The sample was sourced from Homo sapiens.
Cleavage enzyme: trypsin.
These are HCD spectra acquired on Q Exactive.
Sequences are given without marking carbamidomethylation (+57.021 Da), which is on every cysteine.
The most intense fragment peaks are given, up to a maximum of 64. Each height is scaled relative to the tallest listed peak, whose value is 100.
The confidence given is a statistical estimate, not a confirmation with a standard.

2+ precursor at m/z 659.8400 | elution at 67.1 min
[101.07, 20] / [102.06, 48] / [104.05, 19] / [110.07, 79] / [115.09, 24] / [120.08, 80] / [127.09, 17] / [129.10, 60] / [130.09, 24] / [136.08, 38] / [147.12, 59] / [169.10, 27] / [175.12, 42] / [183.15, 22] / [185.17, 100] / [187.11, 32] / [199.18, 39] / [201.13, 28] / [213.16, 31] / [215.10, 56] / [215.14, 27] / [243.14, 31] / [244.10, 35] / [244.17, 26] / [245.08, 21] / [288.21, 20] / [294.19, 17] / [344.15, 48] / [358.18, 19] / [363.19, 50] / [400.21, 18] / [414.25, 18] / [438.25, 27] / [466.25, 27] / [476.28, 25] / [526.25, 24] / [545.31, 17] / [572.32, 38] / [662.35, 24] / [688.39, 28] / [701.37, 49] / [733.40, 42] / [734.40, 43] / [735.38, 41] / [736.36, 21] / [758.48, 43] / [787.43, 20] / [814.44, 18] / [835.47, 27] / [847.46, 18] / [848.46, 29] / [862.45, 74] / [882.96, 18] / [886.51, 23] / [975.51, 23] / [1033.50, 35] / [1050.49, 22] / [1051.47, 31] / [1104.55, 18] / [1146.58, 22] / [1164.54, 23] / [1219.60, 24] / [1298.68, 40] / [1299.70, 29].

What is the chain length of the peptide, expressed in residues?
Peptide length = 11 residues.

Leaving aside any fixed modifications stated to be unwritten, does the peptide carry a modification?
No, none to report.

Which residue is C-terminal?
Lysine, i.e. K.

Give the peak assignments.
102.06 = immonium E, 129.10 = y1-H2O, 130.09 = y1-NH3, 147.12 = y1, 187.11 = a2, 215.10 = b2, 344.15 = b3, 363.19 = y3, 476.28 = y4, 662.35 = y5, 733.40 = y6, 862.45 = y7, 975.51 = y8, 1104.55 = y9, 1219.60 = y10

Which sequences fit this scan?
  VDEIEAWISEK 0.99

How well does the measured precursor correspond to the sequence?
The mass error is +15.3 ppm, as the calculated m/z is 659.8299.

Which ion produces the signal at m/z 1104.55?
m/z 1104.55: y9, the last 9 residues (EIEAWISEK), charge 1+.

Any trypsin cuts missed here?
Zero missed sites.